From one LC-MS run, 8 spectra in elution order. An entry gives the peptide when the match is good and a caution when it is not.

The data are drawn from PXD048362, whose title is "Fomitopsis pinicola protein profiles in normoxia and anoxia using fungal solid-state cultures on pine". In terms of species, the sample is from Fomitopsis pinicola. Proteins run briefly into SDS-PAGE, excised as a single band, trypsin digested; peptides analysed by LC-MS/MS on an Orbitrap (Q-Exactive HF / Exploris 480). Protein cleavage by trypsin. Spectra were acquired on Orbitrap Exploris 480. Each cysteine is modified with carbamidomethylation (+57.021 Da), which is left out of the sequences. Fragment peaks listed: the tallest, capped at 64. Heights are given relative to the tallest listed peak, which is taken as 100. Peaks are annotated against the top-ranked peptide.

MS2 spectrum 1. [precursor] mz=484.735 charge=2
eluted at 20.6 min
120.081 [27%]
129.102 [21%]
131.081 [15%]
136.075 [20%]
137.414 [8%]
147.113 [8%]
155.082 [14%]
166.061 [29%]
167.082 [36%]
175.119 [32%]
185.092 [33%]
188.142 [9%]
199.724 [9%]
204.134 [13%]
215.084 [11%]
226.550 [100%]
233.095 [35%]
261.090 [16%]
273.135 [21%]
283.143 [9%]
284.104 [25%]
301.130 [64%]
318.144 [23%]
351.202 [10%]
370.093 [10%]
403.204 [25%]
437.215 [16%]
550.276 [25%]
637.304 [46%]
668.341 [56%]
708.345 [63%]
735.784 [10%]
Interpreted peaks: 147.113 = y1 +K | 204.134 = y2 +G | 351.202 = y3 +F | 668.341 = y6 +PGY | 403.204 = y7^2+ +H | 301.130 = b2 +YH | 129.102 = y1-H2O | 273.135 = a2 | 318.144 = int(PGY) | 120.081 = imm(F) | 136.075 = imm(Y)
Assignment: YHPGYFGK (90%)

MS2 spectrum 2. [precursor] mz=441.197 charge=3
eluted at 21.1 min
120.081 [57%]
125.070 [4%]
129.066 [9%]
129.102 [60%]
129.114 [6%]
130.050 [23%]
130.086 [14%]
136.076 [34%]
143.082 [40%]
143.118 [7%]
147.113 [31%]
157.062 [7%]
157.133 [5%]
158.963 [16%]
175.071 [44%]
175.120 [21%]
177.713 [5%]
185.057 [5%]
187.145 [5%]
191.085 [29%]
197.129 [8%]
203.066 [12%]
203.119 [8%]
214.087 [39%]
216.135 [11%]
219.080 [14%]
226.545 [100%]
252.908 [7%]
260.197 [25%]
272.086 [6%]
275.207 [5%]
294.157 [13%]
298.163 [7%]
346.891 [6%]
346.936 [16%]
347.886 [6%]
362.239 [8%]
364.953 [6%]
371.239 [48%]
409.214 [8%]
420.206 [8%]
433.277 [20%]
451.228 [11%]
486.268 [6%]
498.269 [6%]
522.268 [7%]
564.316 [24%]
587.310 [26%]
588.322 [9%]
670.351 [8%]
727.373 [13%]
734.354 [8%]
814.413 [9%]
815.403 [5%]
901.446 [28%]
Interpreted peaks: 147.113 = y1 +K | 275.207 = y2 +K | 362.239 = y3 +S | 433.277 = y4 +A | 564.316 = y5 +M | 727.373 = y6 +Y | 814.413 = y7 +S | 901.446 = y8 +S | 451.228 = y8^2+ | 203.066 = b2 +DS | 129.102 = y1-H2O | 130.086 = y1-NH3 | 185.057 = b2-H2O | 272.086 = b3-H2O | 175.071 = a2 | 136.076 = imm(Y)
Assignment: DSSMSSYMASKK (99%)

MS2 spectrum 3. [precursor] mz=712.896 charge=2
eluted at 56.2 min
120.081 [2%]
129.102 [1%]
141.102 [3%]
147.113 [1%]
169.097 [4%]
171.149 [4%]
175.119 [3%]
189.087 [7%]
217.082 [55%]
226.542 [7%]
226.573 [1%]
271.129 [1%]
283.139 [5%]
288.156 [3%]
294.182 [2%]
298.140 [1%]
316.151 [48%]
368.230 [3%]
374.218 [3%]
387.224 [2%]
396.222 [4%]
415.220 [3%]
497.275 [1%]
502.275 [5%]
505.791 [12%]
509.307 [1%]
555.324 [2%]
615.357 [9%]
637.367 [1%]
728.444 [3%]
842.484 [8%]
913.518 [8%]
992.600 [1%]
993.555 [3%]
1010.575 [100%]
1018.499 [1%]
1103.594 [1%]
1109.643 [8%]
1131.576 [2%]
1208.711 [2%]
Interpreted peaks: 175.119 = y1 +R | 374.218 = y3 +AQ | 502.275 = y4 +Q | 615.357 = y5 +L | 728.444 = y6 +I | 842.484 = y7 +N | 913.518 = y8 +A | 1010.575 = y9 +P | 505.791 = y9^2+ | 1109.643 = y10 +V | 555.324 = y10^2+ | 1208.711 = y11 +V | 217.082 = b2 +SE | 316.151 = b3 +V | 415.220 = b4 +V | 993.555 = y9-NH3 | 497.275 = y9-NH3^2+ | 298.140 = b3-H2O | 189.087 = a2 | 288.156 = a3 | 387.224 = a4 | 141.102 = int(PA-CO) | 169.097 = int(PA) | 283.139 = int(PAN) | 396.222 = int(PANI) | 509.307 = int(PANIL) | 637.367 = int(PANILQ)
Assignment: SEVVPANILQAQR (99%)

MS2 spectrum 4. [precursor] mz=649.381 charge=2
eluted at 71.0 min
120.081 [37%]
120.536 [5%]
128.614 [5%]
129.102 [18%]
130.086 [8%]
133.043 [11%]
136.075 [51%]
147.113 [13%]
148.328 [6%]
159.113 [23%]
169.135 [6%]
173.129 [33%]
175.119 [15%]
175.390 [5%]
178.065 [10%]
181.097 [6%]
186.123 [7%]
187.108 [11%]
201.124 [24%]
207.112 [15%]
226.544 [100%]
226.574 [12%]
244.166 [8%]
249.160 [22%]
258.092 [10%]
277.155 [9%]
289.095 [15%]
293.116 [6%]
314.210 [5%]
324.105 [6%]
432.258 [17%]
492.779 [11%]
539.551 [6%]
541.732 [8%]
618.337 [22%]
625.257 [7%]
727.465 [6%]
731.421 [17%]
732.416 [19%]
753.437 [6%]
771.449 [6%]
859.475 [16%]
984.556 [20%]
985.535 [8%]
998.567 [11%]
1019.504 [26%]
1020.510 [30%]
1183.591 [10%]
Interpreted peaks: 147.113 = y1 +K | 727.465 = y7 | 984.556 = y9 +PC | 492.779 = y9^2+ | 201.124 = b2 +SI | 314.210 = b3 +L | 129.102 = y1-H2O | 130.086 = y1-NH3 | 173.129 = a2 | 133.043 = imm(C(cam))
Assignment: SILPCTPLAVVK (65%); alternatively something else (35%)
Likely co-fragmented peptide: IYCQLWSLGR [z=2] - 175.119 = y1 | 277.155 = b2 | 432.258 = y4 | 618.337 = y5 | 731.421 = y6 | 859.475 = y7 | 1019.504 = y8

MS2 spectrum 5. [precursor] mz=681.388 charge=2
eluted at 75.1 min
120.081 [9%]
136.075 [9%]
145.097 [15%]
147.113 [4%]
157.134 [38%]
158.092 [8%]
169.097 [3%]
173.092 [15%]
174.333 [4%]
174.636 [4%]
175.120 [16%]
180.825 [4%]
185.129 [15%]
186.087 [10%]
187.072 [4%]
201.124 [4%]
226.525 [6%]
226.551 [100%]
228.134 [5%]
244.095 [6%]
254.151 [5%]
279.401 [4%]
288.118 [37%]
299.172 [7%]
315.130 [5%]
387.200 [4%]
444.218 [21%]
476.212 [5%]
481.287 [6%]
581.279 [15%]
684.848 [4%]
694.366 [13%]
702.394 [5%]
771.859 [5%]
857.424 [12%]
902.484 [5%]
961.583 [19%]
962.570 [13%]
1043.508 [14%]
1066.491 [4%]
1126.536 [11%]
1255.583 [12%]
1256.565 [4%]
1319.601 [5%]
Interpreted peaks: 147.113 = y1 +K | 961.583 = y8 | 481.287 = y8^2+ | 173.092 = b2 +TA | 288.118 = b3 +D | 145.097 = a2 | 476.212 = int(PTYN) | 136.075 = imm(Y)
Assignment: TADLPTYNILLK (40%); alternatively something else (60%)
Likely co-fragmented peptide: ALNADQLEM(ox)WYLHGPDR [z=3] - 175.120 = y1 | 185.129 = b2 | 299.172 = b3 | 387.200 = y3 | 444.218 = y4 | 581.279 = y5 | 694.366 = y6 | 857.424 = y7 | 1043.508 = y8

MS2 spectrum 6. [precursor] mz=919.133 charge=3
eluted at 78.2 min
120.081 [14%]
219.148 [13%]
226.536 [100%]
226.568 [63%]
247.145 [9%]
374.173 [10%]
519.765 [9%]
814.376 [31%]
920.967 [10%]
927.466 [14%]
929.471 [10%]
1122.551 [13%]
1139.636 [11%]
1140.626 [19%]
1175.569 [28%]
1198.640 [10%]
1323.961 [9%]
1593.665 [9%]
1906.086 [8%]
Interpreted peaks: 814.376 = y8 | 927.466 = y9 +I | 1139.636 = b10 | 1122.551 = b21^2+ | 374.173 = int(EPF) | 120.081 = imm(F)
Assignment: LLANLKEVEEPFESTQIGSSAMAYK (60%); alternatively something else (40%)

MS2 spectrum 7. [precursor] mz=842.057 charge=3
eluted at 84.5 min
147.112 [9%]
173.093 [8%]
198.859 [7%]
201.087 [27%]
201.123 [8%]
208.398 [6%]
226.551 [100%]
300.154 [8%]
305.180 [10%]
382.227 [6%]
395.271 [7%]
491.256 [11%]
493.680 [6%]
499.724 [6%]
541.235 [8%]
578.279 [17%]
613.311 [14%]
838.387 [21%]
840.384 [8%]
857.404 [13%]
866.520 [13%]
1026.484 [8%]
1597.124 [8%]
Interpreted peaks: 147.112 = y1 +K | 305.180 = y3 +SA | 578.279 = y6 +SGE | 838.387 = y8 +M(ox)L | 201.087 = b2 +AE | 300.154 = b3 +V | 857.404 = b9 | 201.123 = y2-NH3 | 840.384 = b9-NH3 | 173.093 = a2
Assignment: AEVSDVANAVLDGADCVM(ox)LSGESAK (90%)

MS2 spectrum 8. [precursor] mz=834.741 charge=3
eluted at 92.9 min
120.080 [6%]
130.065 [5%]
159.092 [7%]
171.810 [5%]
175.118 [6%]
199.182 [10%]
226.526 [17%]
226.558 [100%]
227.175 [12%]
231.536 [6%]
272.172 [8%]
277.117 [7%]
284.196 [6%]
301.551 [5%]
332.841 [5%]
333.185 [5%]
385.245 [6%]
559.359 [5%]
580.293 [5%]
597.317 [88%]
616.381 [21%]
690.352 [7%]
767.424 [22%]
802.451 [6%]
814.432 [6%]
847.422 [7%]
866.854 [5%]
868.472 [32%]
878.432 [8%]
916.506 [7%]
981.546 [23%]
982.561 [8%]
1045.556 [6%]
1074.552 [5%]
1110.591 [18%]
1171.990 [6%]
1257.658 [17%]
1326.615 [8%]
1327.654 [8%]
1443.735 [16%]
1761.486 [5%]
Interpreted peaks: 175.118 = y1 +R | 333.185 = y3 +TG | 559.359 = y5 +LI | 616.381 = y6 +G | 802.451 = y7 +W | 916.506 = y8 +N | 1045.556 = y9 +E | 1326.615 = b13 | 580.293 = y10-NH3^2+ | 847.422 = b8-H2O | 120.080 = imm(F) | 159.092 = imm(W)
Assignment: LDTLVAHDFDAGAMENWGLITGR (90%)
Likely co-fragmented peptide: LLGEFELTGIPPMPR [z=2] - 227.175 = b2 | 272.172 = y2 | 284.196 = b3 | 597.317 = y5 | 767.424 = y7 | 868.472 = y8 | 1110.591 = y10 | 1257.658 = y11 | 1443.735 = y13